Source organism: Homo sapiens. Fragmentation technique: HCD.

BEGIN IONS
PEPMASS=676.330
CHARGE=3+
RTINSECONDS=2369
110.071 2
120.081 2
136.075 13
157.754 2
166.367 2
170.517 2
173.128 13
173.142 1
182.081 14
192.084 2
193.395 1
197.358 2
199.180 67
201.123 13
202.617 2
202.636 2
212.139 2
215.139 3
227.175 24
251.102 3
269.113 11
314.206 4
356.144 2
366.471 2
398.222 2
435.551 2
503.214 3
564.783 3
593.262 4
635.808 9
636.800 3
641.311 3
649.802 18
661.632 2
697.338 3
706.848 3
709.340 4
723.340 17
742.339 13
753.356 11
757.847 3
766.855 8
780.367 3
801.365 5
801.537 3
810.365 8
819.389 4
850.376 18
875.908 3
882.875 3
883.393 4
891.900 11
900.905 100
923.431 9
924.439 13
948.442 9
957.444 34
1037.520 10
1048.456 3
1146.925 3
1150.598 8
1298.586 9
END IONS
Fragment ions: 182.081 (y1 +Y); 269.113 (y2 +S); 356.144 (y3 +S); 503.214 (y4 +F); 753.356 (y6 +HI); 641.311 (y10++); 742.339 (y12++ +SD); 850.376 (y14++ +TD); 900.905 (y15++ +T); 957.444 (y16++ +L); 227.175 (b2 +IL); 251.102 (y2-H2O); 891.900 (y15-H2O++); 948.442 (y16-H2O++); 697.338 (b12-H2O++); 199.180 (a2); 215.139 (LT internal); 110.071 (immonium H); 120.081 (immonium F); 136.075 (immonium Y)
Peptide call: ILTTDSDREKDHIFSSY
Confidence in the match: almost certain
Elemental formula: C88H135N23O32 | Monoisotopic mass: 2025.9643 Da | Backbone bonds with an ion: 10 of 16 | From protein: Ankyrin repeat, SAM and basic leucine zipper domain-containing protein 1 (ASZ1, Q8WWH4) | Taxon: Homo sapiens | Observed mass: 2025.968 Da